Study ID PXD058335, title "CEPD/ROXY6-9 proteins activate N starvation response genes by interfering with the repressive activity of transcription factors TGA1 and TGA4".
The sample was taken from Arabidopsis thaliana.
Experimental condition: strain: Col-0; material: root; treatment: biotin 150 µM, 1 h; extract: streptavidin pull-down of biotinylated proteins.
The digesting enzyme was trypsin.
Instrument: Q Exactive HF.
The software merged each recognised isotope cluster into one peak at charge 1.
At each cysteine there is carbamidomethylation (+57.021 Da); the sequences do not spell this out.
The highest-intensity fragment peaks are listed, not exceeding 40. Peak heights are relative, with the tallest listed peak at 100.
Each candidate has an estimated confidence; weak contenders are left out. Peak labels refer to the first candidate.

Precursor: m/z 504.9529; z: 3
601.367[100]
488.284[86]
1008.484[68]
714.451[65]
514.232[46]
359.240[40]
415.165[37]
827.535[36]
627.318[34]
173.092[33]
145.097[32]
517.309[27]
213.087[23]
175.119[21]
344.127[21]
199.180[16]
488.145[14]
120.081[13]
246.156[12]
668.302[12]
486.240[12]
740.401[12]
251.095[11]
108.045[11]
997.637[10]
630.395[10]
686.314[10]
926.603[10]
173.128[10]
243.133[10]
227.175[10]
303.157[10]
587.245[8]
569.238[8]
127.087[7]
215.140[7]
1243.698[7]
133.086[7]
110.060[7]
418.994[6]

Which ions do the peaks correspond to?
y5: 601.367
y4: 488.284
y6: 714.451
PDMAV internal: 514.232
y3: 359.240
PDMA internal: 415.165
y7: 827.535
PDMAVI internal: 627.318
b2: 173.092
a2: 145.097
PD internal: 213.087
y1: 175.119
PDM internal: 344.127
IL-CO internal: 199.180
y2: 246.156
b7-H2O: 668.302
y9: 997.637
b7: 686.314
y8: 926.603
LE internal: 243.133
IL internal: 227.175
b6: 587.245
b6-H2O: 569.238
LE-CO internal: 215.140
y11: 1243.698

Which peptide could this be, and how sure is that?
ATPDMAVILLEIAR [0.99]

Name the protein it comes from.
SH3 domain-containing protein (TASH3, F4IL68), residues 628 to 641 (shared; other genes: 5).

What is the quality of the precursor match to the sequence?
The m/z calculates to 504.9533, so the error is -0.8 ppm.

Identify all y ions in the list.
y1, y2, y3, y4, y5, y6, y7, y8, y9 and y11.

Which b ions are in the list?
b2, b6 and b7.